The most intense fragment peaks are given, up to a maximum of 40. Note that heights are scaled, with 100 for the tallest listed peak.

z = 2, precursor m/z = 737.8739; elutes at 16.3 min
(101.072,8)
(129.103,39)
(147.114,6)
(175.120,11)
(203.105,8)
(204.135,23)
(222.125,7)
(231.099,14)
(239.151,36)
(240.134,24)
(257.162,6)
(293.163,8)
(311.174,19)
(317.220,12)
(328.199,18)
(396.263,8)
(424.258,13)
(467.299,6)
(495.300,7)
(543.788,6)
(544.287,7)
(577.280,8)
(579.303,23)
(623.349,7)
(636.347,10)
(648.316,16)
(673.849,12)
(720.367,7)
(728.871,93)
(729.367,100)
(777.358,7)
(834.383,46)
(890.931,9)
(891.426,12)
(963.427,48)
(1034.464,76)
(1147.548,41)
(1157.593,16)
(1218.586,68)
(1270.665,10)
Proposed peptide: QKALAEGEAAAMER
Match confidence: 0.99
Competing matches: none close
Modified residues: none | Chemical formula: C60H103N19O22S | Calculated monoisotopic mass: 1473.7246 Da | Matched intensity: 74% | Bonds covered: 10 of 13 | From protein: Uncharacterized protein (C3Y92_18280, A0A4P6HUC5) | Residues: 125-138 | Neutral mass: 1473.733 Da | Residues the ladder does not order: A10-E13
Assignments:
* 729.37 = precursor-NH3²⁺
* 728.87 = precursor-H2O²⁺
* 1034.46 = y10
* 1218.59 = y12
* 963.43 = y9
* 834.38 = y8
* 1147.55 = y11
* 239.15 = b2-H2O
* 240.13 = b2-NH3
* 311.17 = b3-NH3
* 328.20 = b3
* 648.32 = y6
* 424.26 = b4-NH3
* 673.85 = y13²⁺
* 175.12 = y1
* 577.28 = y5
* 101.07 = a1
* 495.30 = b5-NH3
* 623.35 = b6-H2O
* 777.36 = y7
* 257.16 = b2

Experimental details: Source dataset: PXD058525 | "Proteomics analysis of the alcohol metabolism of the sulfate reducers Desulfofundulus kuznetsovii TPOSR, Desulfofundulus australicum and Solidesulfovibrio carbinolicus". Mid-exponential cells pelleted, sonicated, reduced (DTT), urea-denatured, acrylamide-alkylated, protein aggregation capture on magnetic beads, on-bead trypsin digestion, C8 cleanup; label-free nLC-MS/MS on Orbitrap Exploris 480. Sample details: material: cells; genotype: wild type; treatment: electron donor: methanol; dose: 20 mM; medium: sulfate basal medium with cobalt and vitamin B12; time: mid-exponential phase. Enzyme: trypsin. For these measurements the instrument was Orbitrap Exploris 480 and fragmentation was done by HCD.